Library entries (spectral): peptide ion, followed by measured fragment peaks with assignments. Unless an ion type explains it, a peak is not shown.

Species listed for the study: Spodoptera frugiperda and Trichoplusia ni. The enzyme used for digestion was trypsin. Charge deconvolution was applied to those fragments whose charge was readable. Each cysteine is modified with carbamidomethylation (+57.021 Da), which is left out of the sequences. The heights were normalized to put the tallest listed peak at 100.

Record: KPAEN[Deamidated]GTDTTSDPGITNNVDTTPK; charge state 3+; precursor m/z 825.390
127.087:8 [internal PG-CO]
129.102:40 [y1-H2O]
130.086:5 [y1-NH3]
147.113:12 [y1]
155.081:59 [internal PG]
169.097:6 [internal PA]
185.092:9 [internal DP-CO]
213.087:7 [internal DP]
216.098:9 [internal TN]
226.155:23 [b2]
244.166:77 [y2]
268.166:20 [internal PGI]
270.108:14 [internal DPG]
279.182:6 [b3-H2O]
297.192:6 [b3]
298.139:13 [internal PAE]
300.119:6 [internal SDP]
345.213:21 [y3]
369.213:8 [internal PGIT]
408.225:5 [b4-H2O]
413.166:10 [internal PAEN[Deamidated]]
426.236:13 [b4]
446.261:24 [y4]
523.251:6 [b5-H2O]
541.262:26 [b5]
561.288:25 [y5]
580.269:8 [b6-H2O]
660.357:13 [y6]
699.330:7 [b7]
774.399:19 [y7]
814.357:26 [b8]
871.410:6 [y8-NH3]
888.443:32 [y8]
897.396:23 [b9-H2O]
915.406:26 [b9]
972.462:8 [y9-NH3]
989.488:93 [y9]
998.443:22 [b10-H2O]
1016.454:8 [b10]
1085.480:6 [b11-H2O]
1102.575:7 [y10]
1103.488:9 [b11]
1159.595:22 [y11]
1200.499:25 [b12-H2O]
1218.512:60 [b12]
1238.629:14 [y12-H2O]
1256.648:100 [y12]
1372.588:16 [b14]
Certainty: confident, 99%

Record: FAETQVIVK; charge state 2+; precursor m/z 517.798
120.081:100 [immonium F]
129.102:10 [y1-H2O]
130.086:6 [y1-NH3]
147.113:12 [y1]
173.092:2 [internal AE-CO]
185.165:2 [internal VI-CO]
191.118:31 [a2]
201.087:3 [internal AE]
213.160:2 [internal VI]
219.113:13 [b2]
228.134:2 [internal QV]
230.113:5 [internal TQ]
246.181:5 [y2]
329.182:6 [internal TQV]
341.146:7 [internal ETQ-H2O]
359.156:6 [internal ETQ]
359.265:6 [y3]
442.268:2 [internal TQVI]
458.225:7 [internal ETQV]
458.331:4 [y4]
586.392:2 [y5]
687.441:6 [y6]
798.472:2 [y7-H2O]
816.484:8 [y7]
887.520:7 [y8]
Certainty: confident, 99%

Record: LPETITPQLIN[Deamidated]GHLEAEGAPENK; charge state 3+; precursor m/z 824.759
110.072:36 [immonium H]
129.102:100 [y1-H2O]
130.087:16 [y1-NH3]
147.113:29 [y1]
183.149:31 [a2]
211.144:28 [b2]
226.119:45 [internal GAP]
244.130:14 [y4^2+]
261.157:54 [y2]
310.141:20 [internal PET-H2O]
328.151:39 [internal PET]
339.203:24 [internal PQL]
423.230:19 [b4-H2O]
441.233:14 [b4]
470.228:20 [y4-NH3]
487.252:53 [y4]
615.308:16 [y6]
815.387:14 [y8]
944.434:14 [y9]
1057.515:16 [y10]
1251.585:17 [y12]
1366.631:23 [y13]
1817.908:48 [y17]
Certainty: confident, 98%

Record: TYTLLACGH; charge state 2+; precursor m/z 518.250
110.072:14 [immonium H]
133.043:4 [immonium C(cam)]
136.076:23 [immonium Y]
156.077:42 [y1]
157.134:2 [internal LA-CO]
185.129:2 [internal LA]
187.144:13 [internal TL-CO]
195.089:4 [y2-H2O]
197.129:3 [internal TL-H2O]
199.181:2 [internal LL-CO]
213.098:32 [y2]
215.139:10 [internal TL]
227.175:2 [internal LL]
232.076:2 [internal AC]
237.123:100 [a2]
247.108:3 [b2-H2O]
265.118:21 [b2]
328.223:5 [internal TLL]
345.160:2 [internal LAC]
348.155:12 [b3-H2O]
355.119:3 [y3-H2O]
366.166:7 [b3]
373.129:28 [y3]
399.261:2 [internal TLLA]
444.166:28 [y4]
461.236:3 [b4-H2O]
557.250:21 [y5]
670.334:8 [y6]
771.381:11 [y7]
Certainty: confident, 99%